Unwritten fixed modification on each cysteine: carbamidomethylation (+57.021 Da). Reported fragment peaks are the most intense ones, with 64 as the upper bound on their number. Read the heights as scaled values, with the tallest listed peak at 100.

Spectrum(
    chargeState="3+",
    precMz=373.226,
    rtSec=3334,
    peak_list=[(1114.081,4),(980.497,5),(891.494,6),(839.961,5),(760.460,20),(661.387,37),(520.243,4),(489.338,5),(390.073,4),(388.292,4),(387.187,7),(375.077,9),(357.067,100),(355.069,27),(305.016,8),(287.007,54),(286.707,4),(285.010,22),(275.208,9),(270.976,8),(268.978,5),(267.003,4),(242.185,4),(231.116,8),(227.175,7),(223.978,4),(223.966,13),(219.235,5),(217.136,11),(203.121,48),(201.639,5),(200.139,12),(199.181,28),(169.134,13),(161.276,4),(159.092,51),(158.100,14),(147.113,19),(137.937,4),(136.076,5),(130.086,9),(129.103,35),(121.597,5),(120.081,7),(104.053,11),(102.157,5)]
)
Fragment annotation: 661.387: y6; 129.103: y1-18; 199.181: a2; 760.460: y7; 147.113: y1; 104.053: immonium M; 130.086: y1-17; 275.208: y2; 227.175: b2; 387.187: int(GDTL); 891.494: y8; 489.338: y4; 388.292: y3
Putative IDs:
  IIMVGDTLKK, probability 99%
Modified residues: none | Elemental formula: C50H92N12O14S | Bond coverage: 7 of 9

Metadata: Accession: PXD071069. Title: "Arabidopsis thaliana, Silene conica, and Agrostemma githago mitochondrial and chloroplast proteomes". Experimental condition: organism: Arabidopsis thaliana; strain: Col-0; material: purified chloroplasts from rosette leaves; time: about 9 weeks after sowing; medium: potting mix, short day (10 h light); extract: PreOmics iST lysis, S-trap tryptic digest. Enzyme: trypsin. Instrument: Q Exactive HF; fragmentation: HCD.